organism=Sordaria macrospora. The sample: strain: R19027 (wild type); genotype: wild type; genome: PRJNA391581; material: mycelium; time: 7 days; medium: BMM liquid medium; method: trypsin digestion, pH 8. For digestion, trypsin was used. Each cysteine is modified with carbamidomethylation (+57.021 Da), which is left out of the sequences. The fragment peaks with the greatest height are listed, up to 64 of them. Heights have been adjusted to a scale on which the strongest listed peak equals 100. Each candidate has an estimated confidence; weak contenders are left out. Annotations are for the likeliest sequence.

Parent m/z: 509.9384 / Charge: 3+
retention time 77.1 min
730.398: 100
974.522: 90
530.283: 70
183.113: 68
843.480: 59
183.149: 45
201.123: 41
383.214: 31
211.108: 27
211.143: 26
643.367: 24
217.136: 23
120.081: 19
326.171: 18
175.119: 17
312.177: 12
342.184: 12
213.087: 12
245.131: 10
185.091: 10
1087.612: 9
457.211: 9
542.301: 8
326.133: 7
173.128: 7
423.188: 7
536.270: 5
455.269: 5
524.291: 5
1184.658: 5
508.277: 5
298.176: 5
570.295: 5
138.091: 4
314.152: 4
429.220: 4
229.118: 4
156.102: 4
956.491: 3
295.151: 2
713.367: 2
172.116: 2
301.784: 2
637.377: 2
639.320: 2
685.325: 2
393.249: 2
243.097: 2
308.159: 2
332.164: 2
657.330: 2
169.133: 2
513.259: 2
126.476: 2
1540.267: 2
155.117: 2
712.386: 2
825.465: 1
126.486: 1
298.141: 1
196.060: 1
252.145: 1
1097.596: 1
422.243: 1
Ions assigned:
* 175.119 = y1+ +R
* 312.177 = y2+ +H
* 383.214 = y3+ +A
* 530.283 = y4+ +F
* 643.367 = y5+ +I
* 730.398 = y6+ +S
* 843.480 = y7+ +L
* 422.243 = y7++
* 974.522 = y8+ +M
* 1087.612 = y9+ +I
* 1184.658 = y10+ +P
* 229.118 = b2+ +EV
* 685.325 = b6+
* 295.151 = y2-NH3+
* 513.259 = y4-NH3+
* 712.386 = y6-H2O+
* 713.367 = y6-NH3+
* 825.465 = y7-H2O+
* 211.108 = b2-H2O+
* 326.133 = b3-H2O+
* 423.188 = b4-H2O+
* 536.270 = b5-H2O+
* 201.123 = a2+
* 657.330 = a6+
* 183.149 = internal PI-CO
* 185.091 = internal DP-CO
* 211.143 = internal PI
* 213.087 = internal DP
* 217.136 = internal IM-CO
* 245.131 = internal IM
* 314.152 = internal MLS-H2O
* 326.171 = internal DPI
* 332.164 = internal MLS
* 342.184 = internal PIM
* 455.269 = internal PIML
* 457.211 = internal DPIM
* 542.301 = internal PIMLS
* 120.081 = imm. F
Peptide: EVDPIMLSIFAHR
Match probability: 99%
Molecular formula: C69H110N18O19S; Mass error: +1.2 ppm; Explained intensity: 84%; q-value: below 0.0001; Source protein: 5-oxoprolinase (SMACR_03136, A0A8S8ZXX1); Position in protein: 774-786; Species: Sordaria macrospora